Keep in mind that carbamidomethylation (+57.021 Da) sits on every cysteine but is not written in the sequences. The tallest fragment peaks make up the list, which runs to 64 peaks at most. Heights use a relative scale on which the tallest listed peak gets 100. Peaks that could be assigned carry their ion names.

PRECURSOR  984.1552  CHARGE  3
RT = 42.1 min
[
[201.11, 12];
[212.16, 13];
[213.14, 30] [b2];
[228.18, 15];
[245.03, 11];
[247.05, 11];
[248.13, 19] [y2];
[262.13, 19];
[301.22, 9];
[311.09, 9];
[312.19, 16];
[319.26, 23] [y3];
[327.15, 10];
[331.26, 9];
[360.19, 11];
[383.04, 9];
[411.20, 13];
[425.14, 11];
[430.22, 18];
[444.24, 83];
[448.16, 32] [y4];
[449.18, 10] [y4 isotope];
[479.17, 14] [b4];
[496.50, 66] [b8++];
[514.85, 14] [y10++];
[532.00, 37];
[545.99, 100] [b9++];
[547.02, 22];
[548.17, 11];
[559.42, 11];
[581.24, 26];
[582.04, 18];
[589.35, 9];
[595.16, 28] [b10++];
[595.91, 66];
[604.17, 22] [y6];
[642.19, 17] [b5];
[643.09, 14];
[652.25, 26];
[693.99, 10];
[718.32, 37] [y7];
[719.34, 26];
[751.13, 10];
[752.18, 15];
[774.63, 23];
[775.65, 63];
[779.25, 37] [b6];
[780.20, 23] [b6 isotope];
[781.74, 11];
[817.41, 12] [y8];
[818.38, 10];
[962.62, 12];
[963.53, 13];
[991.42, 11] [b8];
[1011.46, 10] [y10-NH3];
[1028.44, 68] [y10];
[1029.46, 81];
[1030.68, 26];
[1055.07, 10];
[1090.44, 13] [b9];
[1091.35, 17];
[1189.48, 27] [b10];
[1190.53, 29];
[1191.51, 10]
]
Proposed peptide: IVEHYHPDVVIMDINM(+15.99)PNVNGVEATK
Estimated probability: 80%
Lower-ranked matches: IVEHYHPDVVIM(+15.99)DINMPNVNGVEATK (20%)
Localization is not certain.

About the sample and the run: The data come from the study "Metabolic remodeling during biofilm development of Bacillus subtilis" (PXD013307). Species: Bacillus subtilis subsp. subtilis NCIB 3610 = ATCC 6051 = DSM 10. Experimental condition: strain: NCIB 3610; material: pellicle biofilm cells; time: 32 h. Proteins were digested with trypsin. These are HCD spectra. Fragment m/z values are accurate only to about 0.5.